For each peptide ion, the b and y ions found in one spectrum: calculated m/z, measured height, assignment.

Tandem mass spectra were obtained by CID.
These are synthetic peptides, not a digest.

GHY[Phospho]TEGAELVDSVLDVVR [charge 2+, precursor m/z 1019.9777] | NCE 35
373.256 / 0.180 [y3]
438.117 / 0.220 [b3]
488.283 / 0.210 [y4]
501.285 / 0.030 [y9^2]
519.700 / 0.020 [b9^2]
539.165 / 0.100 [b4]
601.367 / 0.320 [y5]
622.348 / 0.030 [y11^2]
626.748 / 0.030 [b11^2]
668.208 / 0.290 [b5]
670.264 / 0.050 [b12^2]
686.378 / 0.080 [y13^2]
700.435 / 0.120 [y6]
719.798 / 0.020 [b13^2]
725.229 / 0.110 [b6]
750.899 / 0.050 [y14^2]
776.340 / 0.160 [b14^2]
787.467 / 0.800 [y7]
796.266 / 0.270 [b7]
801.423 / 0.080 [y15^2]
833.853 / 0.110 [b15^2]
883.388 / 0.080 [b16^2]
902.494 / 0.880 [y8]
922.938 / 0.110 [y16^2]
925.309 / 0.430 [b8]
932.922 / 0.080 [b17^2]
1001.563 / 1.000 [y9]
1038.393 / 0.330 [b9]
1114.647 / 0.600 [y10]
1137.461 / 0.710 [b10]
1243.689 / 0.390 [y11]
1252.488 / 0.410 [b11]
1314.726 / 0.210 [y12]
1339.520 / 0.080 [b12]
1371.748 / 0.530 [y13]
1438.589 / 0.140 [b13]
1500.790 / 0.170 [y14]
1551.673 / 0.380 [b14]
1601.838 / 0.350 [y15]
1666.700 / 0.200 [b15]
1765.768 / 0.080 [b16]
1844.868 / 0.170 [y16]
1864.836 / 0.210 [b17]

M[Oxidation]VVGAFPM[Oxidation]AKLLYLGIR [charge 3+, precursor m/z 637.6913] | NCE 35
247.111 / 0.080 [b2]
345.224 / 0.020 [y3]
346.180 / 0.140 [b3]
458.309 / 0.020 [y4]
474.238 / 0.020 [b5]
589.309 / 0.020 [b11^2]
621.307 / 0.060 [b6]
645.884 / 0.050 [y11^2]
719.418 / 0.100 [y12^2]
734.456 / 0.020 [y6]
754.937 / 0.070 [y13^2]
783.925 / 0.920 [b14^2]
832.981 / 1.000 [y15^2]
847.540 / 0.020 [y7]
882.516 / 0.030 [y16^2]